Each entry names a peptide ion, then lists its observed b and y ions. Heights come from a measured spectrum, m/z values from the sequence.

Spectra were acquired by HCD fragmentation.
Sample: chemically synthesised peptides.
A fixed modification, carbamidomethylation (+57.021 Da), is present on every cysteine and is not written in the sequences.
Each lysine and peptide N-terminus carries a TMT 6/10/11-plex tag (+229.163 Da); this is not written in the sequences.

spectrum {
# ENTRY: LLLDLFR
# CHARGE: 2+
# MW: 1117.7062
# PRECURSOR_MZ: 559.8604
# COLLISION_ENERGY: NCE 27
peak_mz RelativeIntensity annotation
175.119 180 y(1)
322.187 40 y(2)
343.254 90 b(1)
435.271 1000 y(3)
456.338 80 b(2)
550.298 130 y(4)
569.422 130 b(3)
663.382 30 y(5)
684.449 860 b(4)
776.466 70 y(6)
797.533 110 b(5)
944.602 80 b(6)
}

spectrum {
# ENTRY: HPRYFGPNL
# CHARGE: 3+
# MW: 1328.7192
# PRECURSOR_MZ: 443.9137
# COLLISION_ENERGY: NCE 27
peak_mz RelativeIntensity annotation
132.102 120 y(1)
184.118 20 b(1)^2+
310.695 20 b(3)^2+
367.229 60 b(1)
392.227 10 b(4)^2+
400.219 70 y(4)
465.761 70 b(5)^2+
494.272 1000 b(6)^2+
542.798 30 b(7)^2+
599.820 910 b(8)^2+
}

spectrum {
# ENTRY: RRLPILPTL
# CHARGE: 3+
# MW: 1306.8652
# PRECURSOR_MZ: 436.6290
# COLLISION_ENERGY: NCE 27
peak_mz RelativeIntensity annotation
132.102 300 y(1)
233.150 30 y(2)
271.690 10 b(2)^2+
328.232 10 b(3)^2+
330.202 100 y(3)
433.300 120 b(5)^2+
489.842 1000 b(6)^2+
538.369 30 b(7)^2+
588.893 650 b(8)^2+
}

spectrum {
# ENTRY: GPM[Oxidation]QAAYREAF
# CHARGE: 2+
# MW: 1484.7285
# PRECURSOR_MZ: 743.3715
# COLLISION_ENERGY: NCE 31
peak_mz RelativeIntensity annotation
166.086 329 y(1)
237.123 177 y(2)
287.192 1000 b(1)
522.267 215 y(4)
531.280 177 b(3)
560.792 329 b(8)^2+
600.279 152 y(10)^2+
625.313 532 b(9)^2+
659.338 203 b(4)
660.832 430 b(10)^2+
685.330 253 y(5)
730.376 443 b(5)
756.367 430 y(6)
801.413 962 b(6)
827.405 583 y(7)
955.463 481 y(8)
964.476 304 b(7)
1199.551 240 y(10)
}

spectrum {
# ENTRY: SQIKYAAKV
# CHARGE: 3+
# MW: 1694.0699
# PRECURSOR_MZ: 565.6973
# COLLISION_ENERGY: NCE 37
peak_mz RelativeIntensity annotation
118.086 40 y(1)
317.202 570 b(1)
445.261 690 b(2)
458.305 860 b(4)^2+
475.344 480 y(2)
539.837 660 b(5)^2+
546.381 920 y(3)
558.345 490 b(3)
569.373 660 y(6)^2+
575.355 1000 b(6)^2+
610.874 550 b(7)^2+
617.418 730 y(4)
625.915 470 y(7)^2+
689.945 440 y(8)^2+
780.482 740 y(5)
915.603 90 b(4)
1078.666 60 b(5)
1137.740 60 y(6)
1149.703 100 b(6)
1220.740 100 b(7)
}

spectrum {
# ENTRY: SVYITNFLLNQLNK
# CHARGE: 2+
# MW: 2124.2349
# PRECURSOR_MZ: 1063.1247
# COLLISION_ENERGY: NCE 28
peak_mz RelativeIntensity annotation
317.202 320 b(1)
376.276 620 y(1)
416.271 730 b(2)
490.319 610 y(2)
579.334 750 b(3)
603.403 380 y(3)
692.418 1000 b(4)
731.461 330 y(4)
793.466 390 b(5)
845.504 720 y(5)
907.509 350 b(6)
958.588 490 y(6)
1071.672 360 y(7)
1167.661 360 b(8)
1218.741 190 y(8)
1280.745 270 b(9)
1332.784 210 y(9)
1394.788 80 b(10)
1433.831 370 y(10)
1522.847 60 b(11)
1546.915 80 y(11)
1635.931 80 b(12)
1709.979 80 y(12)
1749.974 30 b(13)
1809.047 30 y(13)
}

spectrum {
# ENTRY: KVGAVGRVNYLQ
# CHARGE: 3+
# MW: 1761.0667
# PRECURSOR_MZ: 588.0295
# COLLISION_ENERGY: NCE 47
peak_mz RelativeIntensity annotation
147.076 852 y(1)
260.160 222 y(2)
294.218 500 b(1)^2+
343.752 148 b(2)^2+
372.263 444 b(3)^2+
407.781 1000 b(4)^2+
457.315 704 b(5)^2+
485.826 407 b(6)^2+
563.877 74 b(7)^2+
587.428 241 b(1)
670.432 74 b(9)^2+
686.497 37 b(2)
743.518 37 b(3)
792.436 37 y(6)
814.555 130 b(4)
849.458 56 y(7)
913.624 56 b(5)
948.526 93 y(8)
1076.585 167 y(10)
1175.653 167 y(11)
}

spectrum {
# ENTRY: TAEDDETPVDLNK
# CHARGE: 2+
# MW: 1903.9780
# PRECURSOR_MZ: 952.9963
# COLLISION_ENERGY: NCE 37
peak_mz RelativeIntensity annotation
331.218 500 b(1)
376.276 600 y(1)
402.255 330 b(2)
490.319 510 y(2)
531.298 350 b(3)
603.403 1000 y(3)
646.325 660 b(4)
718.430 360 y(4)
761.352 920 b(5)
817.498 50 y(5)
890.394 520 b(6)
914.551 650 y(6)
991.442 430 b(7)
1015.599 130 y(7)
1088.495 40 b(8)
1144.641 110 y(8)
1187.563 70 b(9)
1259.668 80 y(9)
1302.590 280 b(10)
1374.695 40 y(10)
1415.674 40 b(11)
1503.738 20 y(11)
1529.717 30 b(12)
1574.775 30 y(12)
}

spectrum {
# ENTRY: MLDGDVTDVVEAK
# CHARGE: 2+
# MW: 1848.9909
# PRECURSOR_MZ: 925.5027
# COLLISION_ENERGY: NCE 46
peak_mz RelativeIntensity annotation
361.211 1000 b(1)
376.276 350 y(1)
447.313 350 y(2)
474.295 280 b(2)
576.355 150 y(3)
589.322 690 b(3)
646.343 110 b(4)
675.424 80 y(4)
761.370 860 b(5)
774.492 50 y(5)
860.439 80 b(6)
889.519 10 y(6)
961.486 40 b(7)
1076.513 320 b(8)
1175.582 20 b(9)
}

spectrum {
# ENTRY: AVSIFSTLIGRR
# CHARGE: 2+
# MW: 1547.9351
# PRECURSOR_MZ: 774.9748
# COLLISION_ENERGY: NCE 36
peak_mz RelativeIntensity annotation
175.119 1000 y(1)
301.207 330 b(1)
331.220 30 y(2)
388.242 90 y(3)
400.276 190 b(2)
487.308 150 b(3)
501.326 110 y(4)
600.392 310 b(4)
624.875 10 y(11)^2+
687.919 230 b(11)^2+
747.460 100 b(5)
802.489 40 y(7)
834.492 60 b(6)
935.540 70 b(7)
949.558 140 y(8)
1048.624 140 b(8)
1062.642 30 y(9)
1149.674 80 y(10)
1161.708 120 b(9)
1218.729 80 b(10)
1248.742 90 y(11)
1374.831 370 b(11)
}

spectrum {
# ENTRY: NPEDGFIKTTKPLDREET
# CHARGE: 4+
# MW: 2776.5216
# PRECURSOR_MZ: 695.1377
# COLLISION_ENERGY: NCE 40
peak_mz RelativeIntensity annotation
120.066 70 y(1)
344.213 1000 b(1)
441.266 30 b(2)
534.252 400 y(4)
570.308 80 b(3)
592.680 20 y(11)^3+
608.840 30 y(8)^2+
630.375 20 y(12)^3+
640.378 90 b(11)^3+
649.279 30 y(5)
679.398 10 y(13)^3+
680.387 50 b(8)^2+
685.335 420 b(4)
698.405 160 y(14)^3+
709.888 50 y(10)^2+
730.911 20 b(9)^2+
736.747 10 y(15)^3+
742.357 140 b(5)
748.766 80 b(14)^3+
779.762 10 y(16)^3+
812.112 80 y(17)^3+
859.416 190 y(7)
888.517 20 y(11)^2+
889.425 90 b(6)
945.059 10 y(12)^2+
1002.509 40 b(7)
1008.590 10 b(12)^2+
1047.104 10 y(14)^2+
1104.617 20 y(15)^2+
1216.673 20 y(8)
1217.665 30 y(17)^2+
1317.721 30 y(9)
1418.769 30 y(10)
}

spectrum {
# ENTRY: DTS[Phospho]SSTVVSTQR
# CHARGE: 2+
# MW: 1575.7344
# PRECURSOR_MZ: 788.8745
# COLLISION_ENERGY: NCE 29
peak_mz RelativeIntensity annotation
175.119 630 y(1)
303.178 140 y(2)
345.197 1000 b(1)
404.225 160 y(3)
446.245 300 b(2)
491.257 550 y(4)
590.326 410 y(5)
613.243 80 b(3)
689.394 160 y(6)
877.474 220 y(8)
964.506 690 y(9)
987.423 90 b(7)
1086.492 200 b(8)
}

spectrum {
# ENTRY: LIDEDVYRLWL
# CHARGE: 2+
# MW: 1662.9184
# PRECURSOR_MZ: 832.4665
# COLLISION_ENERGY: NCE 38
peak_mz RelativeIntensity annotation
318.181 150 y(2)
343.254 890 b(1)
431.265 10 y(3)
456.338 320 b(2)
571.365 730 b(3)
587.366 60 y(4)
617.337 600 b(8)^2+
673.880 110 b(9)^2+
700.408 140 b(4)
750.430 80 y(5)
766.919 120 b(10)^2+
815.435 1000 b(5)
849.498 680 y(6)
914.503 410 b(6)
964.525 140 y(7)
1077.567 100 b(7)
1093.568 410 y(8)
1208.595 230 y(9)
1233.668 10 b(8)
1321.679 270 y(10)
}